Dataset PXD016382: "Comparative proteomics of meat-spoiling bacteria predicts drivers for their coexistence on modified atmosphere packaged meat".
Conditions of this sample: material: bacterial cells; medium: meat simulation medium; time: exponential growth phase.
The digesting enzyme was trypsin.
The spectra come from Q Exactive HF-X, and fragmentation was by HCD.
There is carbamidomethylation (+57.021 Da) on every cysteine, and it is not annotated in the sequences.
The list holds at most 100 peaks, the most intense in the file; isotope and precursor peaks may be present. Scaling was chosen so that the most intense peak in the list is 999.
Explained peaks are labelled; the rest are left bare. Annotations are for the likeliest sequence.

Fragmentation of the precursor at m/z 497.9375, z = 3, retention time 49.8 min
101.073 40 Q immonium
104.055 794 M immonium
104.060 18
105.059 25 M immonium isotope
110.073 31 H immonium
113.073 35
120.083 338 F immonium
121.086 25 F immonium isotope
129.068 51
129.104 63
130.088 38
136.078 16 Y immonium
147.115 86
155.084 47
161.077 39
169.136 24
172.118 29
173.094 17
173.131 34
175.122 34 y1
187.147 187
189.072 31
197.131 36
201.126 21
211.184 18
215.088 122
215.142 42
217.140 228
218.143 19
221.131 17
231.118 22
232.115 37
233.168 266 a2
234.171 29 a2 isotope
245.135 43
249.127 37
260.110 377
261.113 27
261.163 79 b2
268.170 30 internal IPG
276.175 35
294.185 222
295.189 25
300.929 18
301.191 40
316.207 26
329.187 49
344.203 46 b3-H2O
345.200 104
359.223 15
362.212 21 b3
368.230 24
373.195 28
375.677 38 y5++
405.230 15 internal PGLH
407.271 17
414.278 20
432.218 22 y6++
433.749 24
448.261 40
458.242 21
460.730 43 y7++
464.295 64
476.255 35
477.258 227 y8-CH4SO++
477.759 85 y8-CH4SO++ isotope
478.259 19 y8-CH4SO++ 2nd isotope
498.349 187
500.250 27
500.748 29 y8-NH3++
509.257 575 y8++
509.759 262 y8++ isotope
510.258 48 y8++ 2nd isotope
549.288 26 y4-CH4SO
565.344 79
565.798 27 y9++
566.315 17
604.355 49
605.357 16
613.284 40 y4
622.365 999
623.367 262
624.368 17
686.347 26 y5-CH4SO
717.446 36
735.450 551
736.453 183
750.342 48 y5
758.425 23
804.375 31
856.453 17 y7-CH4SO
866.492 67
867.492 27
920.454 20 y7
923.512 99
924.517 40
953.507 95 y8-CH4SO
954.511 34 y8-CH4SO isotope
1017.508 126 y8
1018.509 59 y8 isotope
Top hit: LFTIPGLHQM[+15.9949]YR (0.99)
Bonds covered: 8 of 11 | Residues whose order the peaks leave open: L1-F2, Q9-Y11